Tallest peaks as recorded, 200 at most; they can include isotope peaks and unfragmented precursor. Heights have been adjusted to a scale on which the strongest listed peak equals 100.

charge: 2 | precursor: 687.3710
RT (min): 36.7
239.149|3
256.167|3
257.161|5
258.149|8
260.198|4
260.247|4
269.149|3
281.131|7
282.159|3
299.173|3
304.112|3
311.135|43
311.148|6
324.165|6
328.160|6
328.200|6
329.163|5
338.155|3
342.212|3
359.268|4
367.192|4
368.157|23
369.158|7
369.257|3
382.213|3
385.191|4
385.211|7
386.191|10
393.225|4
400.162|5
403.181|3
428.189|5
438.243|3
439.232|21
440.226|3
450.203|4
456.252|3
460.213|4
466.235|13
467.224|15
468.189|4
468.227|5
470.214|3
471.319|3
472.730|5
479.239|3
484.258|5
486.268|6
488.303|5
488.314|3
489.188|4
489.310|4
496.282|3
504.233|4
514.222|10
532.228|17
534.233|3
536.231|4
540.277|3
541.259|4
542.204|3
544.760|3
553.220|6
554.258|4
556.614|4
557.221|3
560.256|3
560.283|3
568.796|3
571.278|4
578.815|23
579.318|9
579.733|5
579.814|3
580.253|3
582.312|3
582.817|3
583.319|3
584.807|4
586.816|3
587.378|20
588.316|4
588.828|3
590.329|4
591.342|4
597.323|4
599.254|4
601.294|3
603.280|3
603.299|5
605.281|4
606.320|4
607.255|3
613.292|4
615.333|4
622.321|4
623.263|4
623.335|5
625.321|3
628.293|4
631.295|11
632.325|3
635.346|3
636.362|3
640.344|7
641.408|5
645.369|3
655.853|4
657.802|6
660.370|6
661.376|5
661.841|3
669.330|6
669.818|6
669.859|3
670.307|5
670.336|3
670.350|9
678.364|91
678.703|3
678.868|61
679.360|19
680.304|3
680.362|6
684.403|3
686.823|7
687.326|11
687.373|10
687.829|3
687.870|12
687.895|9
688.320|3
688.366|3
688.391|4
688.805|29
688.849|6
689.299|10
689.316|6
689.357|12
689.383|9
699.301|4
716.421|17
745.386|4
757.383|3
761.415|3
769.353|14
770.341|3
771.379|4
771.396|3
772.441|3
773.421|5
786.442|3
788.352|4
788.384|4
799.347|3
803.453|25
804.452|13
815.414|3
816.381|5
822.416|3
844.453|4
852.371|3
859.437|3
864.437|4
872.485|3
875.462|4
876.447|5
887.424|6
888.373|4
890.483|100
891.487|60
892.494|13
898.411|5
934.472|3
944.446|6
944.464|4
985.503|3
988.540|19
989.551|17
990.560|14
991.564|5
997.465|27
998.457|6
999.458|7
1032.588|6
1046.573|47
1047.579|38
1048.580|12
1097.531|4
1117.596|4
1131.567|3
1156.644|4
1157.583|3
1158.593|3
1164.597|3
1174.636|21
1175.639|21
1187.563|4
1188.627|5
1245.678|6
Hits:
1) QAQGVSSEVEVLK	0.99
Monoisotopic mass: 1372.7198 Da
Precursor mass error: +5.6 ppm
Matched intensity: 51%
Bond coverage: 11 of 12
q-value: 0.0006
Precursor neutral mass: 1372.727 Da
Residues whose order the peaks leave open: L12-K13
Fragment annotation:
260.198: y2
304.112: internal-SSE
311.135: b3-NH3
328.160: b3
359.268: y3
368.157: b4-NH3
369.158: b4-NH3 13C
385.191: b4
393.225: y7-H2O 2+
403.181: internal-VSSE
466.235: b5-H2O
467.224: b5-NH3
468.227: b5-NH3 13C
484.258: b5
486.268: y9-H2O 2+
488.303: y4
554.258: b6-NH3
571.278: b6
578.815: y11-H2O 2+
579.318: y11-H2O 2+ 13C
587.378: y5
623.335: y12 2+
678.364: precursor-H2O 2+
678.868: precursor-H2O 2+ 13C
687.373: precursor 2+
687.870: precursor 2+ 13C
688.366: precursor 2+ 13C2
716.421: y6
769.353: b8-H2O
770.341: b8-NH3
786.442: y7-NH3
803.453: y7
804.452: y7 13C
872.485: y8-H2O
890.483: y8
891.487: y8 13C
892.494: y8 13C2
997.465: b10-H2O
1046.573: y10
1047.579: y10 13C
1048.580: y10 13C2
1097.531: b11-NH3
1156.644: y11-H2O
1174.636: y11
1175.639: y11 13C
1245.678: y12

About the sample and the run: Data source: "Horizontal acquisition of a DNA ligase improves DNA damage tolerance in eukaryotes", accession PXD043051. The sample analysed here came from Adineta vaga. Experimental condition: material: whole animal soluble protein extract. The proteins underwent trypsin digestion. For these measurements the instrument was timsTOF Pro.